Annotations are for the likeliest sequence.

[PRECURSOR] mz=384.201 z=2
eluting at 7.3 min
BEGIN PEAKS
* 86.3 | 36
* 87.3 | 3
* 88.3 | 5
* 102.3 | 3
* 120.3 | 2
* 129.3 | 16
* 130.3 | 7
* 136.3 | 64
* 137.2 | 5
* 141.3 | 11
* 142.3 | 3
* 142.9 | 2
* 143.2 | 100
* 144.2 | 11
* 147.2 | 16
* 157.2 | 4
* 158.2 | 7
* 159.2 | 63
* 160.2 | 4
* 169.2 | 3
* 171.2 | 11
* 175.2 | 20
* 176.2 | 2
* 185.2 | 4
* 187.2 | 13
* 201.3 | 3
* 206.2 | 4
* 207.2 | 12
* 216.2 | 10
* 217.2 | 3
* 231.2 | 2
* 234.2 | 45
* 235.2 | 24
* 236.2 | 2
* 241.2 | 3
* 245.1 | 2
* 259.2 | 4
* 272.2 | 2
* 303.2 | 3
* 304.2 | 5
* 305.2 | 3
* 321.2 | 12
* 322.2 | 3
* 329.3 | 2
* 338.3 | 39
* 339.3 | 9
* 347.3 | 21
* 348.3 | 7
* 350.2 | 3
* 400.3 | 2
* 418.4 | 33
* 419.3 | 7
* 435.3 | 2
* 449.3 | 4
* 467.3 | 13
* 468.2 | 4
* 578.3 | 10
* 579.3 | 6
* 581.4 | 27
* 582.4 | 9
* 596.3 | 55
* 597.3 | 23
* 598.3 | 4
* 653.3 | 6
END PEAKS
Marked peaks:
y1+ 147.2
y2+ 234.2
y3+ 347.3
y4+ 418.4
y5+ 581.4
b2+ 187.2
b3+ 350.2
y2-H2O+ 216.2
y3-H2O+ 329.3
y4-H2O+ 400.3
b2-H2O+ 169.2
a2+ 159.2
imm L/I 86.3
imm Y 136.3
y4+ isotope 419.3
y5+ isotope 582.4
Match: DAYALSK (prob. 99%)
Mods: none | Chemical formula: C34H54N8O12 | Theoretical neutral mass: 766.3861 Da | Backbone bonds with an ion: 5 of 6 | From protein: Glutamate dehydrogenase (Nmar_1312, A9A2G9) | Protein positions: 389-395 | Order taken from the database: D1-A2

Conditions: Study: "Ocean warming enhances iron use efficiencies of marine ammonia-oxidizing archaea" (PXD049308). The sample was taken from Nitrosopumilus maritimus SCM1. Recorded for this sample: strain: SCM1; material: whole cells; medium: trace metal clean medium with 1 mM ammonia. The digestion used trypsin. The peptides were measured on Orbitrap Fusion. Fragment tolerance: 0.5 m/z.